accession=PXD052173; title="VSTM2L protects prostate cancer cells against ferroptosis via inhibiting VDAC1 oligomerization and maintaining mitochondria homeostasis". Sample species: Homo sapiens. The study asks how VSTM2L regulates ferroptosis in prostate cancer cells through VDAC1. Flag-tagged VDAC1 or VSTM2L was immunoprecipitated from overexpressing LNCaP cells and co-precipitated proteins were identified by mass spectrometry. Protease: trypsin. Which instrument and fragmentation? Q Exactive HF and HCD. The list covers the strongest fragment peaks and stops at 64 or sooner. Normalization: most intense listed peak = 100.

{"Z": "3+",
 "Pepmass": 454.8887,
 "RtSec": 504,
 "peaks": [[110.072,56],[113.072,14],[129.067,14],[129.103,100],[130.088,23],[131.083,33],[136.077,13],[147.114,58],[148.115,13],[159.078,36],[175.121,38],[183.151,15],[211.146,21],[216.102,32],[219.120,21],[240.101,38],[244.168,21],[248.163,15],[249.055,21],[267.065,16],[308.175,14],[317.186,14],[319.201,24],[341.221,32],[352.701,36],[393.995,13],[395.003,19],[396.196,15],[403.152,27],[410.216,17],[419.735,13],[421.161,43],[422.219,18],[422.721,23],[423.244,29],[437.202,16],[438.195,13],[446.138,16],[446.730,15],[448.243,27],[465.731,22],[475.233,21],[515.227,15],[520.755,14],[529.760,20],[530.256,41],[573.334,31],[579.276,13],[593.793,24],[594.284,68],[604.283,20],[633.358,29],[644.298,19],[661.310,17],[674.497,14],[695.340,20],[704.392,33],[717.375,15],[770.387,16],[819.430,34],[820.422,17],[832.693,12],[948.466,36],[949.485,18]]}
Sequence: ASQQEDAGKEATK [99%]
Formula: C54H91N17O24; Calculated monoisotopic mass: 1361.6423 Da; Error: +1.5 ppm; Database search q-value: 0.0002; Protein match: V-set and transmembrane domain-containing protein 2-like protein (VSTM2L, Q96N03); Location: 100-112; Species: Homo sapiens; Measured neutral mass: 1361.644 Da; Residues the ladder does not order: A1-S2, G8-K9
Annotated peaks:
y1-H2O	129.103
y11-NH3(2+)	594.284
y1	147.114
y10-NH3(2+)	530.256
b2	159.078
y7(2+)	352.701
y9	948.466
y8	819.430
y7	704.392
a2	131.083
y6	633.358
y4	448.243
y11-H2O(2+)	593.793
y3	319.201
y1-NH3	130.088
y9-H2O(2+)	465.731
y10-H2O(2+)	529.760
y8(2+)	410.216
y2	248.163
y6-H2O(2+)	308.175
y6(2+)	317.186
y1 M+1	148.115